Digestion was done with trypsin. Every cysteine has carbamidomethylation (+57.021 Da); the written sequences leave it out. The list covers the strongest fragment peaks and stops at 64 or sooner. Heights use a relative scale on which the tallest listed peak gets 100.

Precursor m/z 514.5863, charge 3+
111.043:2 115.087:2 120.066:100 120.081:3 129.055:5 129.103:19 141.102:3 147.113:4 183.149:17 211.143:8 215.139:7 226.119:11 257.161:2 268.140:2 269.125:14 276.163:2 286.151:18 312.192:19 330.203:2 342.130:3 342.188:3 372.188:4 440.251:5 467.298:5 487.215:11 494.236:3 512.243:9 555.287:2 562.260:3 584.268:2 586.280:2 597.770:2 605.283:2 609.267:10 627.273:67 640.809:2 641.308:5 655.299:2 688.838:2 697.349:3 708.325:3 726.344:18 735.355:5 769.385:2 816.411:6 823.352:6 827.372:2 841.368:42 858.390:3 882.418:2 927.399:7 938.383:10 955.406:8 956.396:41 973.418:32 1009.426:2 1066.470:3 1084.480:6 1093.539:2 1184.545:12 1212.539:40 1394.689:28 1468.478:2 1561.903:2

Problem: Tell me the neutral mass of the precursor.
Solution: A neutral mass of 1540.737 Da follows from (m/z − 1.00728) × 3.

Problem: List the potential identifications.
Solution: ERPEDVDDKGAPLT
Probability: 99%

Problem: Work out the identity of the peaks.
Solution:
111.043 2 n/a
115.087 2 n/a
120.066 100 y1
120.081 3 n/a
129.055 5 n/a
129.103 19 n/a
141.102 3 n/a
147.113 4 n/a
183.149 17 int. PL-CO
211.143 8 int. PL
215.139 7 y2-H2O
226.119 11 int. GAP
257.161 2 int. KGA
268.140 2 b2-H2O
269.125 14 b2-NH3
276.163 2 n/a
286.151 18 b2
312.192 19 y3-H2O
330.203 2 y3
342.130 3 int. PED
342.188 3 y7-H2O²⁺
372.188 4 int. DKGA
440.251 5 y5-H2O
467.298 5 n/a
487.215 11 n/a
494.236 3 b4-H2O
512.243 9 b4
555.287 2 n/a
562.260 3 b10-H2O²⁺
584.268 2 n/a
586.280 2 n/a
597.770 2 b11-H2O²⁺
605.283 2 n/a
609.267 10 b5-H2O
627.273 67 b5
640.809 2 n/a
641.308 5 n/a
655.299 2 b12²⁺
688.838 2 n/a
697.349 3 n/a
708.325 3 b6-H2O
726.344 18 b6
735.355 5 n/a
769.385 2 n/a
816.411 6 y8
823.352 6 b7-H2O
827.372 2 n/a
841.368 42 b7
858.390 3 n/a
882.418 2 n/a
927.399 7 n/a
938.383 10 b8-H2O
955.406 8 n/a
956.396 41 b8
973.418 32 n/a
1009.426 2 n/a
1066.470 3 b9-H2O
1084.480 6 n/a
1093.539 2 n/a
1184.545 12 n/a
1212.539 40 b11
1394.689 28 y13-H2O
1468.478 2 n/a
1561.903 2 n/a

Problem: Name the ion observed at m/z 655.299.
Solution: The ion b12²⁺ gives the peak at m/z 655.299; it corresponds to the first 12 residues (ERPEDVDDKGAP), charge 2+.